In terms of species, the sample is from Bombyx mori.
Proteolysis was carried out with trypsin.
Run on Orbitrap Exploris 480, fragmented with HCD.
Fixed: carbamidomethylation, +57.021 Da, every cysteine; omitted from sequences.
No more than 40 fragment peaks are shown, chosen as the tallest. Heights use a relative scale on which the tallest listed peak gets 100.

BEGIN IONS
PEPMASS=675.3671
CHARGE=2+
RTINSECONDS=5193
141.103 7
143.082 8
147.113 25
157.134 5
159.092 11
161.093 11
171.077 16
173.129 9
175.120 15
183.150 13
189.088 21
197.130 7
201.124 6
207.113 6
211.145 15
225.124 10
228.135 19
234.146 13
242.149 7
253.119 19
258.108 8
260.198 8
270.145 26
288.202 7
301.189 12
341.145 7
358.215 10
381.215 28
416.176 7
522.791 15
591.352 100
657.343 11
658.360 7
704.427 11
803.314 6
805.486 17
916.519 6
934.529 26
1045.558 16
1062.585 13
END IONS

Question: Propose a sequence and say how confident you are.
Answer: STVQETIPIFSK
Certainty: 99%
Alternative assignments: none in contention

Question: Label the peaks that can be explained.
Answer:
147.113 → y1+
234.146 → y2+
381.215 → y3+
591.352 → y5+
805.486 → y7+
934.529 → y8+
1062.585 → y9+
189.088 → b2+
916.519 → y8-H2O+
1045.558 → y9-NH3+
522.791 → y9-H2O++
171.077 → b2-H2O+
270.145 → b3-H2O+
161.093 → a2+
173.129 → internal TV-CO
183.150 → internal IP-CO
201.124 → internal TV
211.145 → internal IP
228.135 → internal VQ
258.108 → internal QE
358.215 → internal PIF